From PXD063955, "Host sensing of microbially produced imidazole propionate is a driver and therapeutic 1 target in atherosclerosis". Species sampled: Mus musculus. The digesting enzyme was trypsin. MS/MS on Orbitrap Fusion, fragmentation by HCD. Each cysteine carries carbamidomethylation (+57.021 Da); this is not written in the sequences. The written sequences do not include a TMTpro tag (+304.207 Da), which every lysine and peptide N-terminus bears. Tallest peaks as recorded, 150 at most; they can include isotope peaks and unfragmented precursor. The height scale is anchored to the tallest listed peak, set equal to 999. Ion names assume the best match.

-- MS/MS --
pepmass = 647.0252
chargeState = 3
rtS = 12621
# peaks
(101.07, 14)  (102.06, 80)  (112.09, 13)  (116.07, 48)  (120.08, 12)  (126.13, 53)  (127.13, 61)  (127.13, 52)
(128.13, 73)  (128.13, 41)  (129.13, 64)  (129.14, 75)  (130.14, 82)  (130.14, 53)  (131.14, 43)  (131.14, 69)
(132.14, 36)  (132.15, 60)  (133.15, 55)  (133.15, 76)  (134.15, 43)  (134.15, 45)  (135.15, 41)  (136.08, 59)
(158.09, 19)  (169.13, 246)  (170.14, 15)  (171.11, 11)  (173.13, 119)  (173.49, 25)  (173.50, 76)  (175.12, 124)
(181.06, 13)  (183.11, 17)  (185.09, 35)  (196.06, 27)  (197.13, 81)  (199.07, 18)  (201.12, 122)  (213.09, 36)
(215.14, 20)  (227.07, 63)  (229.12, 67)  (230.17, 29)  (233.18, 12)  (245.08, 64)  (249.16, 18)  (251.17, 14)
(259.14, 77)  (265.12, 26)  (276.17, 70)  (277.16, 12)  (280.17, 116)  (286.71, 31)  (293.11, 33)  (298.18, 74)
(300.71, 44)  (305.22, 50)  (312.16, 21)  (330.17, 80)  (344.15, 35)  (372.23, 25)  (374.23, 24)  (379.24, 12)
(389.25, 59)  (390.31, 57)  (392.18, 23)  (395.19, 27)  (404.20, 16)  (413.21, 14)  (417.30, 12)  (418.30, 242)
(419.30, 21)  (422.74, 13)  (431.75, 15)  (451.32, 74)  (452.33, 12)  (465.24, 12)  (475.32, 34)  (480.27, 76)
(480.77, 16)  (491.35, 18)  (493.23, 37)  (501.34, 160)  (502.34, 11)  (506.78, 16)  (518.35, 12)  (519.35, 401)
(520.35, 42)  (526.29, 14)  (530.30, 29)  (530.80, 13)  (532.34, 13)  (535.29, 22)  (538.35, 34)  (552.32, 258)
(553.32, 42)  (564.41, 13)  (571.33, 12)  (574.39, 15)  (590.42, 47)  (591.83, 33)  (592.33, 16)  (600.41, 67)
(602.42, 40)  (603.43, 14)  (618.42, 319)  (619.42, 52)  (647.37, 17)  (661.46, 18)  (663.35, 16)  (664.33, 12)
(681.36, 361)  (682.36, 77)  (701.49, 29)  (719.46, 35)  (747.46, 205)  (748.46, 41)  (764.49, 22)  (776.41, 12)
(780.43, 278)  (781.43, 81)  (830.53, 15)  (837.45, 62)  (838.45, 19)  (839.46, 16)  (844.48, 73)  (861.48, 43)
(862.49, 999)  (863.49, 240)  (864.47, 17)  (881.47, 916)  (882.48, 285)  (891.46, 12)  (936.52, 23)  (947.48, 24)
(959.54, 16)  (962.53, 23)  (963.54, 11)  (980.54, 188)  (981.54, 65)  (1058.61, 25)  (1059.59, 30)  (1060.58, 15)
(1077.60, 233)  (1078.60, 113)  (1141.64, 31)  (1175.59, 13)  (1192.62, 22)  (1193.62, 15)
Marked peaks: {"175.12": "y1", "276.17": "y2", "389.25": "y3", "552.32": "y4", "681.36": "y5", "780.43": "y6", "881.47": "y7", "980.54": "y8", "1077.60": "y9", "1192.62": "y10", "418.30": "b1", "519.35": "b2", "618.42": "b3", "747.46": "b4", "862.49": "b5", "959.54": "b6", "1058.61": "b7", "158.09": "y1-NH3", "259.14": "y2-NH3", "372.23": "y3-NH3", "535.29": "y4-NH3", "663.35": "y5-H2O", "664.33": "y5-NH3", "962.53": "y8-H2O", "1059.59": "y9-H2O", "1060.58": "y9-NH3", "530.30": "y9-H2O++", "501.34": "b2-H2O", "600.41": "b3-H2O", "844.48": "b5-H2O", "1141.64": "b8-H2O", "390.31": "a1", "491.35": "a2", "590.42": "a3", "719.46": "a4", "169.13": "internal-PV-CO", "173.13": "internal-TV-CO", "183.11": "internal-TV-H2O", "185.09": "internal-DP-CO", "197.13": "internal-PV", "201.12": "internal-TV", "213.09": "internal-DP", "215.14": "internal-IT", "227.07": "internal-ED-H2O", "229.12": "internal-VE", "245.08": "internal-ED", "249.16": "internal-YI-CO", "265.12": "internal-EY-CO", "277.16": "internal-YI", "280.17": "internal-PVT-H2O", "293.11": "internal-EY", "298.18": "internal-PVT", "312.16": "internal-DPV", "330.17": "internal-TVE", "344.15": "internal-VED", "392.18": "internal-VEY", "413.21": "internal-DPVT", "493.23": "internal-TVEY", "526.29": "internal-PVTVE", "102.06": "imm(E)", "112.09": "imm(R-NH3)", "136.08": "imm(Y)", "305.22": "intact tag", "126.13": "reporter ion", "127.13": "reporter ion", "127.13": "reporter ion", "128.13": "reporter ion", "128.13": "reporter ion", "129.13": "reporter ion", "129.14": "reporter ion", "130.14": "reporter ion", "130.14": "reporter ion", "131.14": "reporter ion", "131.14": "reporter ion", "132.14": "reporter ion", "132.15": "reporter ion", "133.15": "reporter ion", "133.15": "reporter ion", "134.15": "reporter ion", "134.15": "reporter ion", "135.15": "reporter ion", "170.14": "internal-PV-CO M+1", "419.30": "b1 M+1", "502.34": "b2-H2O M+1", "520.35": "b2 M+1", "530.80": "y9-H2O++ M+1", "553.32": "y4 M+1", "619.42": "b3 M+1", "682.36": "y5 M+1", "748.46": "b4 M+1", "781.43": "y6 M+1", "863.49": "b5 M+1", "882.48": "y7 M+1", "963.54": "y8-H2O M+1", "981.54": "y8 M+1", "1078.60": "y9 M+1", "1193.62": "y10 M+1"}
Proposed peptide: LTVEDPVTVEYITR
Match confidence: 90%
Precursor mass error: -5.0 ppm
Intensity explained: 88%
Backbone bonds with an ion: 13 of 13
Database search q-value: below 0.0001
Residues whose order the peaks leave open: none